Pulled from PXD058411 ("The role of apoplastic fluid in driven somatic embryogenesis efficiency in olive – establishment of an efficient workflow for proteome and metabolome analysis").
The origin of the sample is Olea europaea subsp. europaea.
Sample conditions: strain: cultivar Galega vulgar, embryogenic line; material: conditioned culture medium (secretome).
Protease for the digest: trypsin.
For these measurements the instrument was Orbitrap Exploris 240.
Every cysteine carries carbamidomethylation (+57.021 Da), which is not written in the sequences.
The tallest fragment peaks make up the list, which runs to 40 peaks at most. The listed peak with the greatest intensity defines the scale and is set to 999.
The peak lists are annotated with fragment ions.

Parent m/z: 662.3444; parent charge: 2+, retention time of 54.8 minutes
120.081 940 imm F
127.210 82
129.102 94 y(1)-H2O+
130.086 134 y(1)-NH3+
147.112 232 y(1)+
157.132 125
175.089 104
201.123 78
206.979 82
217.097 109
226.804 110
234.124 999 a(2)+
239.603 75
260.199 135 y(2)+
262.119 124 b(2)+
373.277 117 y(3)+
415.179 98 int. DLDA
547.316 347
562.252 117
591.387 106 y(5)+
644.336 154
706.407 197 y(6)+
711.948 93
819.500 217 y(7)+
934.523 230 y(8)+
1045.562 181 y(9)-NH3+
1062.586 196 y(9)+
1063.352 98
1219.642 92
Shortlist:
- NFQDLDAFLLK (90%)
Theoretical neutral mass: 1322.6871 Da; Matched intensity: 71%; Bond coverage: 8 of 10; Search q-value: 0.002; Protein's organism: Olea europaea; Measured neutral mass: 1322.674 Da